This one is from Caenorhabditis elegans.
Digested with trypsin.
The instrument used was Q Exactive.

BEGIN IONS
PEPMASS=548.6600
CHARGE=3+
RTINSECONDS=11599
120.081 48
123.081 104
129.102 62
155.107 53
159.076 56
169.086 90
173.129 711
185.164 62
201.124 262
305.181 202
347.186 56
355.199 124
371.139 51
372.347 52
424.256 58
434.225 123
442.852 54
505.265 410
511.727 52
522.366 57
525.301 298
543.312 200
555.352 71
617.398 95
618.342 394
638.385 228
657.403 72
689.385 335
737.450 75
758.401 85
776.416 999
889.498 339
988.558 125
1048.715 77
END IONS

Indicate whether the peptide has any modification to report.
No reportable modification.

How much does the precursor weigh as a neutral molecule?
The value is 1642.958 Da, the product of (m/z − 1.00728) and 3.

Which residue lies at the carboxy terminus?
K, lysine.

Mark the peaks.
305.181 -> y3 +GTK, 434.225 -> y4 +E, 505.265 -> y5 +A, 618.342 -> y6 +L, 689.385 -> y7 +A, 776.416 -> y8 +S, 889.498 -> y9 +I, 988.558 -> y10 +V, 201.124 -> b2 +SL, 543.312 -> b6, 129.102 -> y1-18, 758.401 -> y8-18, 355.199 -> b4-18, 525.301 -> b6-18, 638.385 -> b7-18, 737.450 -> b8-18, 173.129 -> a2, 159.076 -> internal SA

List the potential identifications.
SLTALGIVISALAEGTK
Probability: 0.99